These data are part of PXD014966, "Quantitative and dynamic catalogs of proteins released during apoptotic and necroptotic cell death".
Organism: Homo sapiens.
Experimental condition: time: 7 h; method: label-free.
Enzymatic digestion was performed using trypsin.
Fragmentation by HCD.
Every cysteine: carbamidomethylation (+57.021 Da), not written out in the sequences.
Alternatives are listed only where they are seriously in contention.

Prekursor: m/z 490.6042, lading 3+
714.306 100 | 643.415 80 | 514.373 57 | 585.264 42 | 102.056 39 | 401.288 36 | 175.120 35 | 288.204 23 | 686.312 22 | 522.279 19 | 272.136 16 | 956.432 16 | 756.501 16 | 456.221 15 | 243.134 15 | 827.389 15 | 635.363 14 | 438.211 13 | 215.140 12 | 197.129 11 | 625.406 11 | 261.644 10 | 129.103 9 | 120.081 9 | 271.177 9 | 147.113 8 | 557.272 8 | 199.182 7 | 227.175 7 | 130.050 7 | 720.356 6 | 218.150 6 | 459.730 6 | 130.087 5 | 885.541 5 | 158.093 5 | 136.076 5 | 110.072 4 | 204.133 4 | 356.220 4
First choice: RDPSEEIEILLR
Assignment confidence: high
Other contenders: none in contention
Modifications: none
Elemental formula: C63H108N18O22
Intensity explained: 83%
Backbone bonds with an ion: 9 of 11
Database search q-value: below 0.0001
Precursor neutral mass: 1468.791 Da
Order not fixed by the main ion series: R1-D2, P3-S4
Interpreted peaks: 714.31 b(6), 643.42 y(5), 514.37 y(4), 585.26 b(5), 102.06 imm. E, 401.29 y(3), 175.12 y(1), 288.20 y(2), 686.31 a(6), 272.14 b(2), 956.43 b(8), 756.50 y(6), 456.22 b(4), 243.13 internal-EI, 827.39 b(7), 438.21 b(4)-H2O, 215.14 internal-EI-CO, 625.41 y(5)-H2O, 271.18 y(2)-NH3, 557.27 a(5), 199.18 internal-IL-CO, 227.18 internal-IL, 885.54 y(7), 158.09 y(1)-NH3, 356.22 internal-IEI